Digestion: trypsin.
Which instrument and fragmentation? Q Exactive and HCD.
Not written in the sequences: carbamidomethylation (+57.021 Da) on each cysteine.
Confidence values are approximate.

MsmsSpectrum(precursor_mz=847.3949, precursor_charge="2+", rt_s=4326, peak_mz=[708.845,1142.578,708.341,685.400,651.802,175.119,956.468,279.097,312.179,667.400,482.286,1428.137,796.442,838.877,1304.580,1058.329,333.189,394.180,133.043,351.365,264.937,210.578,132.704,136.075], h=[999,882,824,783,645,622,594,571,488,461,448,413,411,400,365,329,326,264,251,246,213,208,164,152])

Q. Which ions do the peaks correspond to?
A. 175.119 [y1 +R], 312.179 [y2 +H], 482.286 [y4 +GL], 667.400 [y6 +GK], 796.442 [y7 +E], 956.468 [y8 +C], 1142.578 [y10 +SV], 651.802 [y11(2+) +C], 708.341 [y12(2+) +L], 279.097 [b2 +YD], 838.877 [precursor-NH3(2+)], 133.043 [imm(C(cam))], 136.075 [imm(Y)], 708.845 [y12(2+) 13C]

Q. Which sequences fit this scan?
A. YDLCSVCEGKGLHR - very strong, 99%

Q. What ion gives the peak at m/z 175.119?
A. The ion y1 accounts for m/z 175.119: the last residue (R), charge 1+.

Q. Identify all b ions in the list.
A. b2.

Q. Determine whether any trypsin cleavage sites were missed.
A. 1 (after K10).